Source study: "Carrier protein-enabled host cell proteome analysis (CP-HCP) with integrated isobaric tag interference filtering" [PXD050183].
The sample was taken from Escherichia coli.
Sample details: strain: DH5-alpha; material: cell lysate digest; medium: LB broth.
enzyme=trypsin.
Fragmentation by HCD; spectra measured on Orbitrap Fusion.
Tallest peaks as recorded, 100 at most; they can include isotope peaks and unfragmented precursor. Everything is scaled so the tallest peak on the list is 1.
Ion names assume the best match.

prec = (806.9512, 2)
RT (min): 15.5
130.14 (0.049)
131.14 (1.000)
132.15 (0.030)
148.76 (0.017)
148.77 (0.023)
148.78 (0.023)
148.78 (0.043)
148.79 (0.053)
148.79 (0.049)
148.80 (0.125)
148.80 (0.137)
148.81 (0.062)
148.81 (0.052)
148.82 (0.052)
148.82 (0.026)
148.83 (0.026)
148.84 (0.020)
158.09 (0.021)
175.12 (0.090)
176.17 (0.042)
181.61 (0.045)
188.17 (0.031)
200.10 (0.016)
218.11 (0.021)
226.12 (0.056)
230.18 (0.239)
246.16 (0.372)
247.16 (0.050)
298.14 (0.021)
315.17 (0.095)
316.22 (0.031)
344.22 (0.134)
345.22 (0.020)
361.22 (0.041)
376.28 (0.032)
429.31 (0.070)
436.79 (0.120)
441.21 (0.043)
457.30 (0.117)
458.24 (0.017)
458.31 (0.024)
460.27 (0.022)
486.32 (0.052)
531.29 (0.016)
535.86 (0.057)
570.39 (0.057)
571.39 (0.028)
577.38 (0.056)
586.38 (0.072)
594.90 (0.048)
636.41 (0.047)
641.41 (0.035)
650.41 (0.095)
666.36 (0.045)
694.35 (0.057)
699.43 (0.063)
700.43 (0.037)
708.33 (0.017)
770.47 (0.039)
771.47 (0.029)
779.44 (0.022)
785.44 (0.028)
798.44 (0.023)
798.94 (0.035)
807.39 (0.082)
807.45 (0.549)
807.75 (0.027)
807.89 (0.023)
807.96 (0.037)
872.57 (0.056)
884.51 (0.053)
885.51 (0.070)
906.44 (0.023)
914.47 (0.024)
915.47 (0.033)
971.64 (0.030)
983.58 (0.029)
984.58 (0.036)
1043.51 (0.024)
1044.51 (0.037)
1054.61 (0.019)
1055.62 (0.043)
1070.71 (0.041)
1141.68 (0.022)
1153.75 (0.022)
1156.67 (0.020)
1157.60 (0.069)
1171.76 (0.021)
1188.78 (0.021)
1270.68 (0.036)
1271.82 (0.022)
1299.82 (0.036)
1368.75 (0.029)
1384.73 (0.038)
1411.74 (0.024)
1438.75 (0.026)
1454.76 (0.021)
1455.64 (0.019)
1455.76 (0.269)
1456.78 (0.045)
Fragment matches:
| m/z | ion |
|---|---|
| 175.12 | y1 |
| 246.16 | y2 |
| 458.24 | y4 |
| 914.47 | y9 |
| 1043.51 | y10 |
| 344.22 | b1 |
| 457.30 | b2 |
| 570.39 | b3 |
| 699.43 | b4 |
| 770.47 | b5 |
| 884.51 | b6 |
| 983.58 | b7 |
| 1054.61 | b8 |
| 158.09 | y1-NH3 |
| 441.21 | y4-NH3 |
| 316.22 | a1 |
| 429.31 | a2 |
| 798.44 | parent-NH3++ |
| 130.14 | reporter ion |
| 131.14 | reporter ion |
| 132.15 | reporter ion iso1 |
| 247.16 | y2 iso1 |
| 345.22 | b1 iso1 |
| 458.31 | b2 iso1 |
| 571.39 | b3 iso1 |
| 700.43 | b4 iso1 |
| 771.47 | b5 iso1 |
| 798.94 | parent-NH3++ iso1 |
Proposed sequence: [+229.1629]-NIIEANVATPDAR
Confidence: 0.99
Also possible: none in contention
Modifications: a TMT 6/10/11-plex tag on the N-terminus
Molecular formula: C66[13C]4H118N19[15N]O23
Monoisotopic mass: 1611.8783 Da
Error: +5.9 ppm
Protein: 6,7-dimethyl-8-ribityllumazine synthase (ribH, P61717)
Taxon: Escherichia coli
Order not shown by the fragments: P10-D11